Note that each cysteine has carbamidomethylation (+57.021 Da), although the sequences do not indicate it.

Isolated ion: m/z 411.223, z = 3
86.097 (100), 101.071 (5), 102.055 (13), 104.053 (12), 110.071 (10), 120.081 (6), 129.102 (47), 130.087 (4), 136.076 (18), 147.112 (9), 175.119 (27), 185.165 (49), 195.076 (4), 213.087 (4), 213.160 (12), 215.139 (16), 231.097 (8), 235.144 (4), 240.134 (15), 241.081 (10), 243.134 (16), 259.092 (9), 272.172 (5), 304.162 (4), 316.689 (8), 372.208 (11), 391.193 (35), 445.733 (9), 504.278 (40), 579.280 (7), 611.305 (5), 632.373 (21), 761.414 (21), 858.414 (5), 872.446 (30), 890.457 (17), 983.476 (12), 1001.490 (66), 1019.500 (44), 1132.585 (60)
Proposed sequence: VLEEEKLSER, 0.99
Share of listed intensity explained: 78% | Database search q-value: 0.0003 | Organism: Nematostella vectensis
Identified fragments:
86.097 100 imm(L/I)
101.071 5 ?
102.055 13 imm(E)
104.053 12 ?
110.071 10 ?
120.081 6 ?
129.102 47 ?
130.087 4 ?
136.076 18 ?
147.112 9 ?
175.119 27 y1
185.165 49 a2
195.076 4 ?
213.087 4 ?
213.160 12 b2
215.139 16 internal LE-CO
231.097 8 internal EE-CO
235.144 4 ?
240.134 15 ?
241.081 10 internal EE-H2O
243.134 16 internal LE
259.092 9 internal EE
272.172 5 ?
304.162 4 y2
316.689 8 y5^2
372.208 11 y6-H2O^2
391.193 35 y3
445.733 9 y7^2
504.278 40 y4
579.280 7 ?
611.305 5 ?
632.373 21 y5
761.414 21 y6
858.414 5 ?
872.446 30 y7-H2O
890.457 17 y7
983.476 12 ?
1001.490 66 y8-H2O
1019.500 44 y8
1132.585 60 y9

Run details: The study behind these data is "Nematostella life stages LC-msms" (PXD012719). Biological source: Nematostella vectensis. Enzymatic digestion was performed using trypsin. The data come from Q Exactive. Charge deconvolution was applied to those fragments whose charge was readable.